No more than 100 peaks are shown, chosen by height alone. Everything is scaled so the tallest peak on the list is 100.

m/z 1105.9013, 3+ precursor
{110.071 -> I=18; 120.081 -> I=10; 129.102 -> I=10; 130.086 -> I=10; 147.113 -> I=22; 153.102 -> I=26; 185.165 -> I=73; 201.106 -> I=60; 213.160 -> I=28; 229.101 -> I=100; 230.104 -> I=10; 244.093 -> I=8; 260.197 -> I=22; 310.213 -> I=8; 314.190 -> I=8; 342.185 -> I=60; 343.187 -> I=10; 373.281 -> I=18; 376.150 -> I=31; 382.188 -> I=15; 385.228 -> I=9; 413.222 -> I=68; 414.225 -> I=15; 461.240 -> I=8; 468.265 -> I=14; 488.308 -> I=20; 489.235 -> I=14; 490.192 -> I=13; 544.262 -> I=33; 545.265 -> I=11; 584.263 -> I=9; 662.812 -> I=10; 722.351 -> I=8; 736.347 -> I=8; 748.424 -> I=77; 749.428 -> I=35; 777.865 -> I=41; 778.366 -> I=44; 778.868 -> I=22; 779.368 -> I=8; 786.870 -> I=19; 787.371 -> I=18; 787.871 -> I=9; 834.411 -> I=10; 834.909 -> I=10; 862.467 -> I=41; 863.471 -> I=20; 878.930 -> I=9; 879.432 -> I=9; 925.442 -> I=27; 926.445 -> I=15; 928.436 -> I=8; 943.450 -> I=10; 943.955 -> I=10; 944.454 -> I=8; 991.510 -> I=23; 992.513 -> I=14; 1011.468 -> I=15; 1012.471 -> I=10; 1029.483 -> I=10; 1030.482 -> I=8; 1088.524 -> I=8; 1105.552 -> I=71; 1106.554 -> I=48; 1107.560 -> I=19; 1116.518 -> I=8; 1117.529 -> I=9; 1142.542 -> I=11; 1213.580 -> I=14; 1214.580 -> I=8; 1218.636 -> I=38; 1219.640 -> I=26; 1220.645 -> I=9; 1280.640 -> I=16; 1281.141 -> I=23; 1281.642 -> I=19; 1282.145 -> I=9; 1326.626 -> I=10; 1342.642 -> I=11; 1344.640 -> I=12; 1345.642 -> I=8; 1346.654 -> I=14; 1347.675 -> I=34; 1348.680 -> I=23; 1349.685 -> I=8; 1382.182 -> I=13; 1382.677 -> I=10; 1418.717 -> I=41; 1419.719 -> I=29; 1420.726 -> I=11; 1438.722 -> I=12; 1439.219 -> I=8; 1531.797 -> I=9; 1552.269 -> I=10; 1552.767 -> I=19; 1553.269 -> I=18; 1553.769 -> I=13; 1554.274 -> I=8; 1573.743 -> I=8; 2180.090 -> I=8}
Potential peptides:
  IVPMIAMPFHPSNTFTIAELNENPYDILK - 99%
Mods: none | Bonds covered: 14 of 28 | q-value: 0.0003
Assigned peaks:
y6 748.424
a2 185.165
int PMIA 413.222
int PMI 342.185
y7 862.467
y12 1418.717
y10 1218.636
y6 M+1 749.428
y11 1347.675
int PMIAM 544.262
int PYD 376.150
y12 M+1 1419.719
b2 213.160
y10 M+1 1219.640
y8 991.510
y22 2+ M+1 1281.141
y11 M+1 1348.680
y1 147.113
y2 260.197
y7 M+1 863.471
y4 488.308
y22 2+ M+2 1281.642
y27 2+ M+1 1552.767
y27 2+ M+2 1553.269
y3 373.281
H immonium 110.071
y22 2+ 1280.640
int PMIA M+1 414.225
int PFH 382.188
y8 M+1 992.513
int PYDI 489.235
int NPYD 490.192
y27 2+ M+3 1553.769
int PMIAM M+1 545.265
y12 M+2 1420.726
int PMI M+1 343.187
y1-H2O 129.102
F immonium 120.081
y1-NH3 130.086
y27 2+ 1552.269
y22 2+ M+3 1282.145
y13 1531.797
y10 M+2 1220.645
y11 M+2 1349.685
y9-NH3 1088.524
b3 310.213

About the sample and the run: Proteolysis: trypsin. The peptide ions were fragmented by HCD; the mass spectrometer was Orbitrap Exploris 480.